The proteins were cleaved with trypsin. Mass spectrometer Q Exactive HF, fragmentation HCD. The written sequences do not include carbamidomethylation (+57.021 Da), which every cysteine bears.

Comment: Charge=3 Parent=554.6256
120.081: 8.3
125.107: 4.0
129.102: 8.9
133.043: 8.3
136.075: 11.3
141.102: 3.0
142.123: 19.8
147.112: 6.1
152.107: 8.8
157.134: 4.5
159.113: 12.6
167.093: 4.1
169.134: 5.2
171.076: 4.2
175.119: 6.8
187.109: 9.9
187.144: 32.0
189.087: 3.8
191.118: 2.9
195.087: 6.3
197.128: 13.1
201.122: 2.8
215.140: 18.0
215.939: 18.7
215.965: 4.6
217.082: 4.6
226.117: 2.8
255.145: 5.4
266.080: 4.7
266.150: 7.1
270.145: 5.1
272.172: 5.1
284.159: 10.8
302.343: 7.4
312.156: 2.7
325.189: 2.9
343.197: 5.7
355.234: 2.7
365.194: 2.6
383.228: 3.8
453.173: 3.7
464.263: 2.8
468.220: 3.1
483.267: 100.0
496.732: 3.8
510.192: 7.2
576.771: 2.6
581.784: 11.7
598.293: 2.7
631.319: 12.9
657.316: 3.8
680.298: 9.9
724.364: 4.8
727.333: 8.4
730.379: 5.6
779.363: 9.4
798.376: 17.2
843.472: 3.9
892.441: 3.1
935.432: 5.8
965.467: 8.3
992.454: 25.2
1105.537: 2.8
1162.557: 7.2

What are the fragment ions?
483.267 = y4, 187.144 = a2, 992.454 = y9, 215.140 = b2, 798.376 = y7, 197.128 = b2-H2O, 631.319 = y12(2+), 159.113 = int(SV-CO), 581.784 = y11(2+), 284.159 = b3-H2O, 187.109 = int(SV), 727.333 = y6, 1162.557 = y11, 175.119 = y1, 195.087 = int(GH), 935.432 = y8, 343.197 = int(SVVG), 255.145 = y2-NH3, 272.172 = y2, 724.364 = y14(2+), 171.076 = int(TS-H2O), 167.093 = int(GH-CO), 496.732 = y9(2+), 189.087 = int(TS), 383.228 = b4-H2O, 453.173 = int(HAED), 468.220 = y8(2+), 1105.537 = y10, 598.293 = y5, 365.194 = int(GIGH)

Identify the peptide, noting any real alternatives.
#1 LTSVVGIGHAEDPNPR | 99%

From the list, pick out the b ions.
b2.

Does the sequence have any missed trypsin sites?
No missed cleavages.

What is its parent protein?
Putative Ser/Thr phosphatase 2C (QR46_1525, A0A132NWM8), residues 53 to 68.

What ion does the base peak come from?
The peak at m/z 483.267 is the ion y4, which here means the last 4 residues (PNPR), charge 1+.